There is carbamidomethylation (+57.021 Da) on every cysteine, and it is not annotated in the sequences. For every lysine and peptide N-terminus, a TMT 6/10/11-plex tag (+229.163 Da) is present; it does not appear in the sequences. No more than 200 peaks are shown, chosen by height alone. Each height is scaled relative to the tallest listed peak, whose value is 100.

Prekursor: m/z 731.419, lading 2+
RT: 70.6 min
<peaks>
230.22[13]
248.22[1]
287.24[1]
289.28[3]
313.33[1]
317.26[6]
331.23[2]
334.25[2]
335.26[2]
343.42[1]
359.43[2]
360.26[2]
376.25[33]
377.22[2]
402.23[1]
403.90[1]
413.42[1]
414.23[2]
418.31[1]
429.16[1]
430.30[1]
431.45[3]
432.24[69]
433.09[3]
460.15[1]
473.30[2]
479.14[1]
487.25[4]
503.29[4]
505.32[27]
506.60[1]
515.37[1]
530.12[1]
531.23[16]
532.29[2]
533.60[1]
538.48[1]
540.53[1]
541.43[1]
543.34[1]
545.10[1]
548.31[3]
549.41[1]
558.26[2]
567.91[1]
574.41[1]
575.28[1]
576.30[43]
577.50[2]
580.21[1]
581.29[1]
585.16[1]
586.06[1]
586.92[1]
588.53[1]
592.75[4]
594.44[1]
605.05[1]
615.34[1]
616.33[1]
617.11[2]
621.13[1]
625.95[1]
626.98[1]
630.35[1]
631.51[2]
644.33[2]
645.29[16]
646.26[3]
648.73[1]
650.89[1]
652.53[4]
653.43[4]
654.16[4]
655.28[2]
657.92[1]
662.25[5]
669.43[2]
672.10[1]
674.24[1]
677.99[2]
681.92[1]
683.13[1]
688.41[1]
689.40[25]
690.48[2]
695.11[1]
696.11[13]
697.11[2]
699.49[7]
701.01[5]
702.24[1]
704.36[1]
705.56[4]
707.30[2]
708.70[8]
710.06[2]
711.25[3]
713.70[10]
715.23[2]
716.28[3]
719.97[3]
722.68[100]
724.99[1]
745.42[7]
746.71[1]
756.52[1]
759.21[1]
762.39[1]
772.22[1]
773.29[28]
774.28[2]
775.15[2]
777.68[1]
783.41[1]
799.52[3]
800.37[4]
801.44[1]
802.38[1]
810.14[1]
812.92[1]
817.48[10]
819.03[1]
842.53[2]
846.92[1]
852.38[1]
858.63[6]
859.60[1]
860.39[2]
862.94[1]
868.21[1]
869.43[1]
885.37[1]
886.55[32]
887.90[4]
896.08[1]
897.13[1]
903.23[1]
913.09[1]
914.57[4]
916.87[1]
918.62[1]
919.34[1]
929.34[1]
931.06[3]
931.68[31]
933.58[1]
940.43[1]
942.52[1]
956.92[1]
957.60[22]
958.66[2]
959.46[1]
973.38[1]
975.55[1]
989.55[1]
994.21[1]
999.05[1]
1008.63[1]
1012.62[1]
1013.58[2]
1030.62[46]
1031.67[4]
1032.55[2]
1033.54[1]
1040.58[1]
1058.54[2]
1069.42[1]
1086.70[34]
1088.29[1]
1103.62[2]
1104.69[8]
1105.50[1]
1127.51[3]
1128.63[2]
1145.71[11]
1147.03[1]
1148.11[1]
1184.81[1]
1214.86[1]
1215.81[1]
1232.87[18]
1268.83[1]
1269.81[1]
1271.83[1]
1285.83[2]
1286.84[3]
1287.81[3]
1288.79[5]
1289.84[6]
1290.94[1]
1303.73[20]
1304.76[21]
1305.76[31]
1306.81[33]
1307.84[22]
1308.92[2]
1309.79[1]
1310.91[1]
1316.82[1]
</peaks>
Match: SDVNQLAEK (99%)
Modifications: only the fixed ones; Intensity explained: 59%; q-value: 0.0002; Organism: Paratrimastix pyriformis; Precursor neutral mass: 1460.823 Da; Residues whose order the peaks leave open: none
Marked peaks: 376.25: y1; 505.32: y2; 576.30: y3; 689.40: y4; 817.48: y5; 931.68: y6; 1030.62: y7; 1145.71: y8; 317.26: b1; 432.24: b2; 531.23: b3; 645.29: b4; 773.29: b5; 886.55: b6; 957.60: b7; 1086.70: b8; 487.25: y2-H2O; 799.52: y5-H2O; 800.37: y5-NH3; 914.57: y6-NH3; 1013.58: y7-NH3; 414.23: b2-H2O; 289.28: a1; 503.29: a3; 745.42: a5; 1058.54: a8; 722.68: parent-H2O^2; 377.22: y1 M+1; 433.09: b2 M+1; 532.29: b3 M+1; 577.50: y3 M+1; 646.26: b4 M+1; 690.48: y4 M+1; 774.28: b5 M+1; 801.44: y5-NH3 M+1; 958.66: b7 M+1; 1031.67: y7 M+1

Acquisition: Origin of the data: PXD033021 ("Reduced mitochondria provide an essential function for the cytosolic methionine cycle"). Organism: Paratrimastix pyriformis. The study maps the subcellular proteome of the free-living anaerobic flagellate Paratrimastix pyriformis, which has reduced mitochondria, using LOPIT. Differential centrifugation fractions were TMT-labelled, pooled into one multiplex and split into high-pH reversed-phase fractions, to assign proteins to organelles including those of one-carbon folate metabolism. Experimental condition: material: cells; tmt channels: differential centrifugation subcellular fractions (LOPIT). Peptides were produced with trypsin as the protease. For these measurements the instrument was Orbitrap Fusion and fragmentation was done by CID. Fragment masses are of low resolution, good to about 0.5 m/z.